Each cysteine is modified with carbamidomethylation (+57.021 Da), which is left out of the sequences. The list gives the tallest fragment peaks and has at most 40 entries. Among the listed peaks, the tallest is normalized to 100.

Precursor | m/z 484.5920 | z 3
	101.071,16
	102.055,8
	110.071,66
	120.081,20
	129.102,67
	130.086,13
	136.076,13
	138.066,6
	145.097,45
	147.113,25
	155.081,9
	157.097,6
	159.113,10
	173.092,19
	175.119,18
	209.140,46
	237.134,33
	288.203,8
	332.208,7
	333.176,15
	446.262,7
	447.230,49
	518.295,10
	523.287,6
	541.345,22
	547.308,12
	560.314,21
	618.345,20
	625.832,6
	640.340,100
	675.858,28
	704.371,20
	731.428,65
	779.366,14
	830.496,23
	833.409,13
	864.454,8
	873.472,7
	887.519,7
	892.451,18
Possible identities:
1) TASYREALISQGR 0.99
Mods: none
Elemental formula: C61H102N20O21
Monoisotopic mass: 1450.7528 Da
Error: +0.9 ppm
Cleavages seen: 7 of 12
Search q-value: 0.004
Source protein: Coiled-coil domain-containing protein 127 (CCDC127, Q96BQ5)
Species: Homo sapiens
Observed mass: 1450.754 Da
Residues whose order the peaks leave open: S3-R5, E6-A7, S10-G12
Assignments:
	101.071,16 "Q immonium"
	102.055,8 "E immonium"
	110.071,66 "none"
	120.081,20 "none"
	129.102,67 "none"
	130.086,13 "none"
	136.076,13 "Y immonium"
	138.066,6 "none"
	145.097,45 "a_2"
	147.113,25 "none"
	155.081,9 "b_2-H2O"
	157.097,6 "none"
	159.113,10 "none"
	173.092,19 "b_2"
	175.119,18 "y_1"
	209.140,46 "none"
	237.134,33 "none"
	288.203,8 "none"
	332.208,7 "none"
	333.176,15 "none"
	446.262,7 "none"
	447.230,49 "y_4"
	518.295,10 "none"
	523.287,6 "none"
	541.345,22 "none"
	547.308,12 "none"
	560.314,21 "y_5"
	618.345,20 "none"
	625.832,6 "none"
	640.340,100 "y_11^2"
	675.858,28 "y_12^2"
	704.371,20 "none"
	731.428,65 "none"
	779.366,14 "b_7"
	830.496,23 "none"
	833.409,13 "none"
	864.454,8 "a_8"
	873.472,7 "y_8"
	887.519,7 "none"
	892.451,18 "b_8"
Likely co-fragmented peptide: HVLATLGEK [z=2] - 147.113 y_1, 237.134 b_2, 333.176 y_3, 446.262 y_4, 547.308 y_5, 618.345 y_6, 731.428 y_7, 830.496 y_8

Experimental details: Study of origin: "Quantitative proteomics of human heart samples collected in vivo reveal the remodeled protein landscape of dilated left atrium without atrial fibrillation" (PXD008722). Organism of origin: Homo sapiens. Conditions of this sample: material: right atrium biopsy; clinical group: mitral valve regurgitation; fraction: 11. The proteins had been digested by trypsin. Instrument and fragmentation method: Q Exactive, HCD.